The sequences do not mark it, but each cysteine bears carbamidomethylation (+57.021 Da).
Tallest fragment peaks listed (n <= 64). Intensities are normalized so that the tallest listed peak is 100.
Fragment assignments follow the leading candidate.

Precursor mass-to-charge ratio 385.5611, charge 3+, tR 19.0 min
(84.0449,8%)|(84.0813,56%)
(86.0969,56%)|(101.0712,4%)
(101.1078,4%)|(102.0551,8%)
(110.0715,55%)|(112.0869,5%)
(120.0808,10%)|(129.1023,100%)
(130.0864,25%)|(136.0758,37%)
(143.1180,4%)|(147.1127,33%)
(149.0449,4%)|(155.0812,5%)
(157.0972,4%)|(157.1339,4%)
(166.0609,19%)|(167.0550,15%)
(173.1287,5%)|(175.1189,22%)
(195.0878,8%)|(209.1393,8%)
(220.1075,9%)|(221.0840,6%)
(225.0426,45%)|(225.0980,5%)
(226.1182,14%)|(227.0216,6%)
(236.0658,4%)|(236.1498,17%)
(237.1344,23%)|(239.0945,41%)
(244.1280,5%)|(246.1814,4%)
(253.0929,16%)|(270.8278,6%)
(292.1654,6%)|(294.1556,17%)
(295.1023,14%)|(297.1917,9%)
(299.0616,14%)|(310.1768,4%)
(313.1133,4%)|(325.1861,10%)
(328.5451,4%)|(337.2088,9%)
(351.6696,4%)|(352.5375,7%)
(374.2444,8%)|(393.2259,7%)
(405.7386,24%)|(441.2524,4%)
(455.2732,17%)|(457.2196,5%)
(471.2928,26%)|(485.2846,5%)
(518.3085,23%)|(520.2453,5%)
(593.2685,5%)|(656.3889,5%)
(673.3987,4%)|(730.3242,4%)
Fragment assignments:
147.1127 → y1
246.1814 → y2
471.2928 → y5
236.1498 → y5 2+
352.5375 → y10 3+
237.1344 → b2
294.1556 → b3
393.2259 → b4
129.1023 → y1-H2O
130.0864 → y1-NH3
209.1393 → a2
226.1182 → int PGA
325.1861 → int PGAV
457.2196 → int HGVY
84.0813 → imm(K-NH3)
101.1078 → imm(K)
110.0715 → imm(H)
136.0758 → imm(Y)
Peptide: VHGVYKPGAVK
Confidence: 99%
Mods: none | Monoisotopic mass: 1153.6608 Da | Precursor mass error: +0.6 ppm | Share of listed intensity explained: 47% | Bond coverage: 7 of 10 | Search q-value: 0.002 | Observed mass: 1153.661 Da | Residues whose order the peaks leave open: Y5-K6, P7-A9

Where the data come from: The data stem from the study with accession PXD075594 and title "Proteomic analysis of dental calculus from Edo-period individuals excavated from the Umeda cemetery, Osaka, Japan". Sample details: organism: Homo sapiens; material: dental calculus (archaeological). The proteins had been digested by trypsin. Measured on Q Exactive Plus (HCD).